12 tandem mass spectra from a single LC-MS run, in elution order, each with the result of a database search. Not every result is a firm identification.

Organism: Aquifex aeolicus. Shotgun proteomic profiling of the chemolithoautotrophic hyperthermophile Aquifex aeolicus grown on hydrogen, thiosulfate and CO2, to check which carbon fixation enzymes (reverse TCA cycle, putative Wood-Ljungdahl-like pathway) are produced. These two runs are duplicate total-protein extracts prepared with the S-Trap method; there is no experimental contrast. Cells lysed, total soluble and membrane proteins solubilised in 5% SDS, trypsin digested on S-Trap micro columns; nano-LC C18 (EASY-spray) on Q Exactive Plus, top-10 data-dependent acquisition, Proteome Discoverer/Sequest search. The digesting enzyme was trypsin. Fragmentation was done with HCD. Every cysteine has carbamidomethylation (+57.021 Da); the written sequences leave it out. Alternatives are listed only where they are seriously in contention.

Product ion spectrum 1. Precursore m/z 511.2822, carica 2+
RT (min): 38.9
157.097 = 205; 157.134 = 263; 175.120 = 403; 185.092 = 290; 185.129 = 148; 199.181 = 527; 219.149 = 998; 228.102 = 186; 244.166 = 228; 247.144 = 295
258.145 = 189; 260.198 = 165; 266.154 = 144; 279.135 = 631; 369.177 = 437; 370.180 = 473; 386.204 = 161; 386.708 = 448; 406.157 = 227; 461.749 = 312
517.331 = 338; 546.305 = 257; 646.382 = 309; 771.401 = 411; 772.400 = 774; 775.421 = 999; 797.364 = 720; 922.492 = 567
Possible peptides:
1. VFEELKEK (good)
Chemical formula: C47H76N10O15
Intensity explained: 36%
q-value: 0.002
Fragment assignments: 517.33 y4, 646.38 y5, 775.42 y6, 922.49 y7, 461.75 y7^2+, 247.14 b2, 258.15 y2-H2O, 219.15 a2

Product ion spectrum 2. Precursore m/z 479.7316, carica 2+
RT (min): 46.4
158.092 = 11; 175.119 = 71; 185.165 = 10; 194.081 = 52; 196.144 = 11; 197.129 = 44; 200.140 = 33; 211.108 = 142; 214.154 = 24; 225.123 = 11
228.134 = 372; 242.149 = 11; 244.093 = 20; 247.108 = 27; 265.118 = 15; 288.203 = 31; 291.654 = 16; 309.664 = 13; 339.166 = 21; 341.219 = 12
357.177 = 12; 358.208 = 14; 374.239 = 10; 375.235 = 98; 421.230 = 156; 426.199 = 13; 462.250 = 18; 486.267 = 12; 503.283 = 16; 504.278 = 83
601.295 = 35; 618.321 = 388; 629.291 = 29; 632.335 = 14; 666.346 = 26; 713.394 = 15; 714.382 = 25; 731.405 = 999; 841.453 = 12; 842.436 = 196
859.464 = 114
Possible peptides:
1. EYYENLK (tentative)
Fragment assignments: 374.24 y3, 503.28 y4, 666.35 y5, 265.12 a2
Probably mixed in: VQINESIR, 2+, precursor 479.77. Ions: 175.12 y1, 228.13 b2, 288.20 y2, 341.22 b3, 375.24 y3, 504.28 y4, 618.32 y5, 731.41 y6, 859.46 y7

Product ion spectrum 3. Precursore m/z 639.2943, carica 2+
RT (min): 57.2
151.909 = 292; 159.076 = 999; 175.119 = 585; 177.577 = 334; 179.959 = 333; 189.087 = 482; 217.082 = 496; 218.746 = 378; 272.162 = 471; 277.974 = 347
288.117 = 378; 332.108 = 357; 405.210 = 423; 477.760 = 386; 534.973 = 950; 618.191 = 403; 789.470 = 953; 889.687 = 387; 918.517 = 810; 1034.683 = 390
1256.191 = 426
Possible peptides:
1. SEDEEGIITER (tentative)
Fragment assignments: 175.12 y1, 405.21 y3, 217.08 b2, 332.11 b3, 189.09 a2

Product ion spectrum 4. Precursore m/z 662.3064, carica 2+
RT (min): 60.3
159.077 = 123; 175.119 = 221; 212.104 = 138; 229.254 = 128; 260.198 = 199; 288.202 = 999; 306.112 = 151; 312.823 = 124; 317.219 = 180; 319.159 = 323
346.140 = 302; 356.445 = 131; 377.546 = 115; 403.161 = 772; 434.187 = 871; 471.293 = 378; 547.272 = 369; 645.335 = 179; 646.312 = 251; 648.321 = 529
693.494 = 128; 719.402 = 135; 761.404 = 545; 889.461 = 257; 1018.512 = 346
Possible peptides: no peptide assigned

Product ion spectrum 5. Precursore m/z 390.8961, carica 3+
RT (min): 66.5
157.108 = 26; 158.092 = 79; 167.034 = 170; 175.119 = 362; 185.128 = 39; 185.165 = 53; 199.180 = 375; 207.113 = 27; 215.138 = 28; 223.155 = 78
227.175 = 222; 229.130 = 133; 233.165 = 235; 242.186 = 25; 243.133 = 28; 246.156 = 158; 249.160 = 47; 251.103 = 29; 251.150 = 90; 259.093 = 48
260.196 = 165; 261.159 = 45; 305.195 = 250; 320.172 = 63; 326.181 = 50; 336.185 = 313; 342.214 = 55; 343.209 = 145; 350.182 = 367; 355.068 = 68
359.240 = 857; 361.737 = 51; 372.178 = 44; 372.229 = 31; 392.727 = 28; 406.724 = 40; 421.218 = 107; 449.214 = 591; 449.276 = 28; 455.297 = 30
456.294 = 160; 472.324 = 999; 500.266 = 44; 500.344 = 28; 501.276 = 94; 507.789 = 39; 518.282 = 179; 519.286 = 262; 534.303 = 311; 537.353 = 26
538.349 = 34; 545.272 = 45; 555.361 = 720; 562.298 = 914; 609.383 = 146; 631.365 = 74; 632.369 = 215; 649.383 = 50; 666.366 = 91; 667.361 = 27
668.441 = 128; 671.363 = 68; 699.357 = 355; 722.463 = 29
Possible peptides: no reliable match

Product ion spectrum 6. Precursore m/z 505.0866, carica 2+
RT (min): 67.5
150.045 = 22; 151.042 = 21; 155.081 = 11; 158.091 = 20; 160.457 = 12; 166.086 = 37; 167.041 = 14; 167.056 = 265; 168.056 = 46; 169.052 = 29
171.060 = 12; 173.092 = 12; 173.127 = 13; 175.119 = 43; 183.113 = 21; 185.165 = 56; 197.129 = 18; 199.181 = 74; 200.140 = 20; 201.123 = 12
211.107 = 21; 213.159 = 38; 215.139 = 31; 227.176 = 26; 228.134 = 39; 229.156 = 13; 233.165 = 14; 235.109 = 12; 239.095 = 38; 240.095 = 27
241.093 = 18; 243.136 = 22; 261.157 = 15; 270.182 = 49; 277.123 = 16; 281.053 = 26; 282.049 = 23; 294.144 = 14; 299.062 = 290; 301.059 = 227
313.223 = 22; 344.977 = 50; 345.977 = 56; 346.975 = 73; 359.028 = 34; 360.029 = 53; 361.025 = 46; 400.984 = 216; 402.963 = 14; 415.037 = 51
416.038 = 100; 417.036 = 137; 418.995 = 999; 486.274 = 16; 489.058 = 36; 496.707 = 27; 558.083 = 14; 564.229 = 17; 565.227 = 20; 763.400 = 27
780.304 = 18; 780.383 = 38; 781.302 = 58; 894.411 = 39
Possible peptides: no confident match

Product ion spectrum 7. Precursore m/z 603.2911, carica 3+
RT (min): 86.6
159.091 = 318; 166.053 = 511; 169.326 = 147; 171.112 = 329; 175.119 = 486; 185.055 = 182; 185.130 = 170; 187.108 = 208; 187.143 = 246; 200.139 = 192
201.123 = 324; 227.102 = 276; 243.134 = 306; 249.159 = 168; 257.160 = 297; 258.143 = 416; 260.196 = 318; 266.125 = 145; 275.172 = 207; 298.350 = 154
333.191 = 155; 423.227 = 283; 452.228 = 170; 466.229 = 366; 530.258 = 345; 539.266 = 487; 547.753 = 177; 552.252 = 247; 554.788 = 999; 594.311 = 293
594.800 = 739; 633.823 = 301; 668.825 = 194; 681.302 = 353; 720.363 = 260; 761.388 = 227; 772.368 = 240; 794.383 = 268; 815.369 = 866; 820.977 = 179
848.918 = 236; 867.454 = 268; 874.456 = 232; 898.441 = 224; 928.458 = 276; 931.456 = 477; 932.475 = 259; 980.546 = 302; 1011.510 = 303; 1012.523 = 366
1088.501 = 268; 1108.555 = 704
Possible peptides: unidentified

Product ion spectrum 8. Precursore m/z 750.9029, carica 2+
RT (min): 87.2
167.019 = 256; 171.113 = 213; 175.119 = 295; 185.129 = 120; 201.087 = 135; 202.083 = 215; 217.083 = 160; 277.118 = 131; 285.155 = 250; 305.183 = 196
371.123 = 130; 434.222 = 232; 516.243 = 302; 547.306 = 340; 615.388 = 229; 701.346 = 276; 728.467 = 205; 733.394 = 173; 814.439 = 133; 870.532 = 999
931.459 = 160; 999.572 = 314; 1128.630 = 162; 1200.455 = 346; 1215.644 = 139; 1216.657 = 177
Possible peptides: unidentified

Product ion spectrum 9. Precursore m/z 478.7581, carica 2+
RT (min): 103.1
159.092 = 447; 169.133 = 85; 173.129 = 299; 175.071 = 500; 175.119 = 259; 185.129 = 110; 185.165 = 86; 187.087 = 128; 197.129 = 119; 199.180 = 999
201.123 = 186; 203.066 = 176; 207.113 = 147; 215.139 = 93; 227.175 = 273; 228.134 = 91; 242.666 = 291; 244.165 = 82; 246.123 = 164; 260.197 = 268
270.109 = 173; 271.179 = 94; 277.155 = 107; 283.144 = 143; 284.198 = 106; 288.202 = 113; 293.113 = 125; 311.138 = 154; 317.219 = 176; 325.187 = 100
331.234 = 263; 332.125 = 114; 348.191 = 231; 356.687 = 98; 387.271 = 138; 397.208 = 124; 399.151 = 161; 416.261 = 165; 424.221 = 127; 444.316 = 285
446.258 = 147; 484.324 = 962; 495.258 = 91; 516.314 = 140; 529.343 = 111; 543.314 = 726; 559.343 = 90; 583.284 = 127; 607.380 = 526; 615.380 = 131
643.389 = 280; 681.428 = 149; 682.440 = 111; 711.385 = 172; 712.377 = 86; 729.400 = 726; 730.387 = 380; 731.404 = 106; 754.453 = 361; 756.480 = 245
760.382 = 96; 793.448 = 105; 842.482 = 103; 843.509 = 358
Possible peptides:
1. DSFYIALK (good)
Chemical formula: C46H69N9O13
Intensity explained: 18%
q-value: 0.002
Fragment assignments: 260.20 y2, 331.23 y3, 444.32 y4, 607.38 y5, 754.45 y6, 203.07 b2, 332.13 b3-H2O, 175.07 a2

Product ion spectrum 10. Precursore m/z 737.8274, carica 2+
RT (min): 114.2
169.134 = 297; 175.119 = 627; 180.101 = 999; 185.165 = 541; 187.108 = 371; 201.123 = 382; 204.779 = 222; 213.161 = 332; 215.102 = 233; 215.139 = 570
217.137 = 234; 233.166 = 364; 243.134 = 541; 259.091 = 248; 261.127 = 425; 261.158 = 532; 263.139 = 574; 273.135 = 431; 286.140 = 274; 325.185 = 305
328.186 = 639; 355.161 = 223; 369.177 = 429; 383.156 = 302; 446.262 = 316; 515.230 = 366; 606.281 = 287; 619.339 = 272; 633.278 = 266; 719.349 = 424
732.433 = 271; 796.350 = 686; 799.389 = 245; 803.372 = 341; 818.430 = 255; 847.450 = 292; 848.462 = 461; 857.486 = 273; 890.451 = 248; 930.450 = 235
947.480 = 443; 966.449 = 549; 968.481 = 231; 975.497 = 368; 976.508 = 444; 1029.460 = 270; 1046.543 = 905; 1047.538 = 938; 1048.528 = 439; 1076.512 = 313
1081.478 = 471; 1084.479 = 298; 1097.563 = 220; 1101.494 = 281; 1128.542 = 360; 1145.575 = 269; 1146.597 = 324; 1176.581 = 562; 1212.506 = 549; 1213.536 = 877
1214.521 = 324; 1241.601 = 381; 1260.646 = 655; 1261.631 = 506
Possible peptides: no confident match

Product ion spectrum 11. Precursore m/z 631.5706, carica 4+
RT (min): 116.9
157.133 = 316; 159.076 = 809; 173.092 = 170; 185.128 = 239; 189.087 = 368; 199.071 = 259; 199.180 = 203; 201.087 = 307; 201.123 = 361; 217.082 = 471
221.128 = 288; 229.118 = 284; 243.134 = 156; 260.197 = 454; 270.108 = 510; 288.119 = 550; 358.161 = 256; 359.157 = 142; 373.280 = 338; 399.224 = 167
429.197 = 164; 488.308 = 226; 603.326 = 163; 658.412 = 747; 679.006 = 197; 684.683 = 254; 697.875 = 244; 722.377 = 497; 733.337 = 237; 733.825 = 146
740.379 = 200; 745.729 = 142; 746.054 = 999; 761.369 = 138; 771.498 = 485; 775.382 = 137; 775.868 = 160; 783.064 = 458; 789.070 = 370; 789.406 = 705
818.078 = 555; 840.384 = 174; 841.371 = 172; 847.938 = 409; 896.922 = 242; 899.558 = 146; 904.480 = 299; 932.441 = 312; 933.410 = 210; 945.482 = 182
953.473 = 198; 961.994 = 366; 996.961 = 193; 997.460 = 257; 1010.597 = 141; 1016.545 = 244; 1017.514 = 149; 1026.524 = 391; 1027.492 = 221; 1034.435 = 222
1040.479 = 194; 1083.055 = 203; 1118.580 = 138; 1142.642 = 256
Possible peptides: no peptide assigned

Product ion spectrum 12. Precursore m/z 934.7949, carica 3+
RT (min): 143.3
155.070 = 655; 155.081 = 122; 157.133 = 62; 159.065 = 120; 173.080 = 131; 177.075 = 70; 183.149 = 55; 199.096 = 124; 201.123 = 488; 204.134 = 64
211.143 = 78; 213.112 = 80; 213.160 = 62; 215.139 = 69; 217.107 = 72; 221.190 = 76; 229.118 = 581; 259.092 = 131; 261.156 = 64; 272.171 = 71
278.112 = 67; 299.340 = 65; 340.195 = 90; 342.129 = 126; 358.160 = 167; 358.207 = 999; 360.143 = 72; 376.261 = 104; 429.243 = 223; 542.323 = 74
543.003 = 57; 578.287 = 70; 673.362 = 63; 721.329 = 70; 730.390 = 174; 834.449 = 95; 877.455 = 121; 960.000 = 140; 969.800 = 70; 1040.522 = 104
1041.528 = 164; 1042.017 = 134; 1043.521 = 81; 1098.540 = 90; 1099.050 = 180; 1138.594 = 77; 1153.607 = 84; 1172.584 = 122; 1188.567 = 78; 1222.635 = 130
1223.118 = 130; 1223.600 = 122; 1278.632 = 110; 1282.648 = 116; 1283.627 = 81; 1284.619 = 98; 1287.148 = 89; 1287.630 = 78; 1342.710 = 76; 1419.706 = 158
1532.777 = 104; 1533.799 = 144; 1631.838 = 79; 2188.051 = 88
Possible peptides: no peptide assigned
Several fragments fit a peptide of similar m/z: VEETFNYMGVVLHELYFGMLAPGGK, 3+, precursor 934.46. Ions: 204.13 y2, 229.12 b2, 261.16 y3, 358.16 b3, 358.21 y4, 429.24 y5, 730.39 y8, 877.46 y9, 1040.52 y10, 1153.61 y11, 1282.65 y12, 1419.71 y13